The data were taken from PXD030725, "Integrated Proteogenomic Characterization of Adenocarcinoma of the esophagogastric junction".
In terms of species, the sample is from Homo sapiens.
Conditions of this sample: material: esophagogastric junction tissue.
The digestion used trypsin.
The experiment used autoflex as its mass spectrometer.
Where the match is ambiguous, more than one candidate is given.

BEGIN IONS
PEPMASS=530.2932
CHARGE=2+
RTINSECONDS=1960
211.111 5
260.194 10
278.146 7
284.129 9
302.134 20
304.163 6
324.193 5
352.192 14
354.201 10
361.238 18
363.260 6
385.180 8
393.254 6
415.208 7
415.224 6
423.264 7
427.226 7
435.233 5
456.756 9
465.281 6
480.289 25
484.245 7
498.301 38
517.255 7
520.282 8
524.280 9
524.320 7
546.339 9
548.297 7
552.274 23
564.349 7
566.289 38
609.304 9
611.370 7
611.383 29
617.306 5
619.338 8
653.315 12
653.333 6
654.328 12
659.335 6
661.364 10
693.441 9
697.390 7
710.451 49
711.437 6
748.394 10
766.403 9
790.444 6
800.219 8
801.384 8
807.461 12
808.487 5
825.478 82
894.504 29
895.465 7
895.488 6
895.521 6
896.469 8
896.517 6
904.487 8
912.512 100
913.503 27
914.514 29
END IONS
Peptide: FSDVLHTIK, probability 99%
Calculated mass: 1058.5760 Da | Matched intensity: 50% | Backbone bonds with an ion: 7 of 8 | Protein match: 1-phosphatidylinositol 4,5-bisphosphate phosphodiesterase gamma-1 (PLCG1, P19174) | Species: Homo sapiens
Fragment matches: 260.194 is y2+, 302.134 is SDV internal, 361.238 is y3+, 456.756 is y8++, 465.281 is LHTI internal, 480.289 is y4-H2O+, 498.301 is y4+, 611.383 is y5+, 710.451 is y6+, 807.461 is y7-H2O+, 825.478 is y7+, 894.504 is y8-H2O+, 895.465 is b8-H2O+, 895.488 is y8-NH3+, 896.469 is b8-H2O+ isotope, 912.512 is y8+